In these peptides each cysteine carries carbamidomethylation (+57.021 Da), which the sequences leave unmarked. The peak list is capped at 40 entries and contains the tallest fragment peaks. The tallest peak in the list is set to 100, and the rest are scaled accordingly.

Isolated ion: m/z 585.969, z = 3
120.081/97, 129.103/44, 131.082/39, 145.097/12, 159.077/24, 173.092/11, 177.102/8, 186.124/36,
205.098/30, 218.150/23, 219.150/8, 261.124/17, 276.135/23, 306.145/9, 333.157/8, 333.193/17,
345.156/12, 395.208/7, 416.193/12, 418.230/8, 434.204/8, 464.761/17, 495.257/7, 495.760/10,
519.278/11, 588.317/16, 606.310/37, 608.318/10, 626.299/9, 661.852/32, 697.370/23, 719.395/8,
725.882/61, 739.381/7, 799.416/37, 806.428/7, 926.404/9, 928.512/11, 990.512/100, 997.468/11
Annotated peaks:
mz,ion
218.150,y2 +AK
418.230,y4 +AE
519.278,y5 +T
606.310,y6 +S
719.395,y7 +L
806.428,y8 +S
990.512,y10 +PS
495.760,y10^2+
588.317,y12^2+ +GK
661.852,y13^2+ +F
697.370,y14^2+ +A
725.882,y15^2+ +G
799.416,y16^2+ +F
159.077,b2 +SA
306.145,b3 +F
434.204,b5 +GA
129.103,y1-H2O
395.208,y8-NH3^2+
345.156,b4-H2O
416.193,b5-H2O
131.082,a2
145.097,TA-CO internal
173.092,TA internal
177.102,FG-CO internal
186.124,GK internal
205.098,FG internal
276.135,AFG internal
333.157,GAFG internal
333.193,FGK internal
120.081,imm F
Best hit: SAFGAFGKPSSLSTAEAK - 0.99
Modifications: none; Elemental formula: C78H122N20O26; Monoisotopic mass: 1754.8839 Da; Organism: Homo sapiens; Precursor neutral mass: 1754.885 Da; Order taken from the database: S1-A2, G7-K8, P9-S10, A15-E16, A17-K18

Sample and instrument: Sample species: Homo sapiens. The experiment used HCD for fragmentation.